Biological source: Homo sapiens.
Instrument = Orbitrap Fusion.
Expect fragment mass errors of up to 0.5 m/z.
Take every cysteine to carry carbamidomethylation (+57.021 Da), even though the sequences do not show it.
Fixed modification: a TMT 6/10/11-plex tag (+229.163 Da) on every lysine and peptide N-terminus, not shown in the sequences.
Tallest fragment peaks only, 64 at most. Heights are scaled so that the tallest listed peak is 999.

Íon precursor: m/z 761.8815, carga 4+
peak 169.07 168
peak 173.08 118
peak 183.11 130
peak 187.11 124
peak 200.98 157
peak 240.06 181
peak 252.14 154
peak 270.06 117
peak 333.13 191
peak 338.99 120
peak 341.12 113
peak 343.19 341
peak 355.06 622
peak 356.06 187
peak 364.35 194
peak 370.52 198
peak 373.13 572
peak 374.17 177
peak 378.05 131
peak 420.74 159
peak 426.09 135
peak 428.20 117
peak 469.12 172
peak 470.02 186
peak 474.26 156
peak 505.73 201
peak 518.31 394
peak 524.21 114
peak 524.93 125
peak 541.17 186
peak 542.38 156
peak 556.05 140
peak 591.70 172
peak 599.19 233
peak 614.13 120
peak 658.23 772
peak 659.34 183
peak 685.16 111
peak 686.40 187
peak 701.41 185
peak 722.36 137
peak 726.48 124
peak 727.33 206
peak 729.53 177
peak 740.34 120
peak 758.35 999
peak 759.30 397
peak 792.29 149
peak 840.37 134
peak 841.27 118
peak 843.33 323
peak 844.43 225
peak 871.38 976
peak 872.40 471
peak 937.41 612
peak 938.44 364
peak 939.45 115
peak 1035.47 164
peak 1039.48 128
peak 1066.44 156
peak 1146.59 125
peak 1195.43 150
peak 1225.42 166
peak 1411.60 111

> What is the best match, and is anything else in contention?
LPSSSGLPAADVSPATAEEPLS(+79.97)PSTPTR
How sure: 99%
Runners-up: none found

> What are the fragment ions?
y3++ 187.11 | b1 343.19 | y7-H3PO4++ 364.35 | y3 373.13 | y3 iso1 374.17 | y8-H3PO4++ 420.74 | y4 474.26 | y9++ 518.31 | b4 614.13 | y6 658.23 | y6 iso1 659.34 | b5 701.41 | y7-H3PO4 727.33 | b6-H2O 740.34 | b6 758.35 | b6 iso1 759.30 | y8-H3PO4 840.37 | b7 871.38 | b7 iso1 872.40 | y9-H3PO4 937.41 | y9 1035.47 | b9 1039.48 | y10-H3PO4 1066.44 | y11-H3PO4 1195.43 | b11 1225.42 | b13 1411.60

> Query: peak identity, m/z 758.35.
For m/z 758.35, the assignment is b6: the first 6 residues (LPSSSG), charge 1+.

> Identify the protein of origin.
Zinc finger ZZ-type and EF-hand domain-containing protein 1 (ZZEF1, O43149), residues 1497 to 1524.

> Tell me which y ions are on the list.
y3, y4, y6 and y9.